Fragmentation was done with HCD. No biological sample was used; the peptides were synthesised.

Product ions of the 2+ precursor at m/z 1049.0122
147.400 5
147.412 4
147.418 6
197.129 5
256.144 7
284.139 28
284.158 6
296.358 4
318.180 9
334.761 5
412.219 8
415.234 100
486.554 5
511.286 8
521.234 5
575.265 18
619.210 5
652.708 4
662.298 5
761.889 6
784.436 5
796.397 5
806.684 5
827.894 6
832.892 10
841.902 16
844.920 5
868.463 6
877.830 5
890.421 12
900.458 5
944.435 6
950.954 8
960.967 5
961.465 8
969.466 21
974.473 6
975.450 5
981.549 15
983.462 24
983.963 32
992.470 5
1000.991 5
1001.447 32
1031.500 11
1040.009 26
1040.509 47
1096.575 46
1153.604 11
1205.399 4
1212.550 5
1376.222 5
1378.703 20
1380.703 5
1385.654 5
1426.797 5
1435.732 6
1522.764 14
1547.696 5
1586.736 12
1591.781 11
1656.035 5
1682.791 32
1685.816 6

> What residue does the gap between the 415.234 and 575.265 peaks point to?
They sit 160.031 apart, and that matches cysteine (C) with carbamidomethylation (residue mass 160.031).

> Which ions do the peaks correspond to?
318.180: y2, 415.234: y3, 575.265: y4, 662.298: y5, 944.435: y8, 1001.447: y9, 1385.654: y12, 1586.736: y14, 1685.816: y15, 950.954: y17++, 197.129: b2, 284.158: b3, 412.219: b4, 511.286: b5, 868.463: b8, 981.549: b9, 1096.575: b10, 1153.604: b11, 1378.703: b13, 1435.732: b14, 1522.764: b15, 761.889: b15++, 1682.791: b16, 841.902: b16++, 890.421: b17++, 983.462: b18++, 1212.550: y11-NH3, 832.892: b16-H2O++, 974.473: b18-H2O++, 1040.009: precursor-H2O++, 1040.509: precursor-NH3++, 256.144: PW-CO internal, 284.139: PW internal, 983.963: b18++ isotope

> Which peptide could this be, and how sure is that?
- PVSQVSNRIDGPQGSC[Carbamidomethyl]PWL: firm, 99%

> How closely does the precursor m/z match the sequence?
We calculate m/z 1049.0127, so the error is -0.5 ppm.